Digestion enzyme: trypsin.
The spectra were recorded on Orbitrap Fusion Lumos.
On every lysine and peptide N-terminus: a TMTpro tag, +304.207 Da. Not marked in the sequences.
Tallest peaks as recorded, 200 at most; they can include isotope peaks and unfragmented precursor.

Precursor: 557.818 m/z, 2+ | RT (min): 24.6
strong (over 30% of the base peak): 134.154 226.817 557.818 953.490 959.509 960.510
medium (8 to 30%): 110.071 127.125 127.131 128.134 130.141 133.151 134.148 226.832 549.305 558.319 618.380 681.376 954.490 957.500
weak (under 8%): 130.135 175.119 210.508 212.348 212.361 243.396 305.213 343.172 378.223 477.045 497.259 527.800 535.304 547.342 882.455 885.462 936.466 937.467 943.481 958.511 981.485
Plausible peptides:
* EIAHANR | 0.95
Elemental formula: C41[13C]7H80N14[15N]2O14 | Theoretical neutral mass: 1113.6215 Da | Share of listed intensity explained: 57% | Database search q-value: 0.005 | Precursor neutral mass: 1113.621 Da
Peak annotations:
175.119,y_1
497.259,y_4
681.376,y_6
547.342,b_2
618.380,b_3
378.223,b_4²⁺
343.172,y_3-NH3
549.305,parent-NH3²⁺
557.818,parent²⁺
110.071,H immonium
305.213,intact tag
127.125,reporter
127.131,reporter
128.134,reporter
130.135,reporter
130.141,reporter
133.151,reporter
134.148,reporter
134.154,reporter
558.319,parent²⁺ 13C